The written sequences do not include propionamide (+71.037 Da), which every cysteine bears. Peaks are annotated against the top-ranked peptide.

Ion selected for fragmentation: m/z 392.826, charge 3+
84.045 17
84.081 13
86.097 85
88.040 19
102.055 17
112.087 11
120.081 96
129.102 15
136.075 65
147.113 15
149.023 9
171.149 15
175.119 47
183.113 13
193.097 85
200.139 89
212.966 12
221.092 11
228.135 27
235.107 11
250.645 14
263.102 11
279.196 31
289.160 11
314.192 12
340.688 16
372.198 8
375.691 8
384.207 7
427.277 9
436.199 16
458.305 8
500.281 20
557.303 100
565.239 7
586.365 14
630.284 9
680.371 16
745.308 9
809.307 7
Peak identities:
m/z 84.045: immonium E-18
m/z 88.040: immonium D
m/z 102.055: immonium E
m/z 112.087: immonium R-17
m/z 120.081: immonium F
m/z 136.075: immonium Y
m/z 175.119: y1
m/z 193.097: a2
m/z 221.092: b2
m/z 289.160: y2
m/z 372.198: y3-64
m/z 436.199: y3
m/z 565.239: y4
m/z 630.284: y5-64
m/z 745.308: y6-64
m/z 809.307: y6
Likeliest peptide: GYFDEEM[Oxidation]NR
Probability: 99%
PTMs: oxidation on M7
Formula: C49H69N13O19S
Explained intensity: 43%
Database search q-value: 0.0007

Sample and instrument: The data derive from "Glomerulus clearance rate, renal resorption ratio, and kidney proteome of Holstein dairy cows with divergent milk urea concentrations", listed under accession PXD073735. The sample originates from Bos taurus. Protease used: trypsin. Recorded on Q Exactive HF.